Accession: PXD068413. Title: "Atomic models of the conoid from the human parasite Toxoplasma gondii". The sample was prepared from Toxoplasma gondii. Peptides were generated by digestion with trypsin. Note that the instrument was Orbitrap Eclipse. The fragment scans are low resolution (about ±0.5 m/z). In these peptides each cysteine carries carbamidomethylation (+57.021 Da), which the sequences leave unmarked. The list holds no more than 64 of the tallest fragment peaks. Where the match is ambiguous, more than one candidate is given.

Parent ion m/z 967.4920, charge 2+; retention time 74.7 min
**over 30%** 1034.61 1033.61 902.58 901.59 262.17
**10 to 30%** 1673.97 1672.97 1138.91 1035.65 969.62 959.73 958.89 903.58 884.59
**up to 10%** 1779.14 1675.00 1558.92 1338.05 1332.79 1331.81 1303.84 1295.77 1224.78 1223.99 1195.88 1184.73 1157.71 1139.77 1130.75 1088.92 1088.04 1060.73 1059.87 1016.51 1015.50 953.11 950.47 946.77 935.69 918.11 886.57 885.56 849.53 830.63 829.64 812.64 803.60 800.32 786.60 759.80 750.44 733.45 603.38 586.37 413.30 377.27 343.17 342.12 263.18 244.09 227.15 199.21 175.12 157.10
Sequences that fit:
* RQQLLFDPSVFPEDSR, 99%
Molecular formula: C86H132N24O27 | Calculated mass: 1932.9694 Da | Precursor mass error: +0.0 ppm | Share of listed intensity explained: 73% | Bonds covered: 10 of 15 | Protein: Uncharacterized protein (TGME49_258090, S8GBZ2)
Fragment ions: 901.59 -> b7; 1033.61 -> y9; 1034.61 -> y9 isotope; 902.58 -> b7 isotope; 262.17 -> y2; 1672.97 -> b14; 958.89 -> precursor-18(2+); 884.59 -> b7-17; 1673.97 -> b14 isotope; 586.37 -> y5-17; 885.56 -> b7-17 isotope; 377.27 -> y3; 175.12 -> y1; 157.10 -> y1-18; 1016.51 -> y9-17; 603.38 -> y5; 1331.81 -> b11; 1184.73 -> b10; 733.45 -> y6-17; 1303.84 -> a11; 786.60 -> b6; 413.30 -> b3; 1295.77 -> y11; 750.44 -> y6; 1015.50 -> y9-18; 849.53 -> y7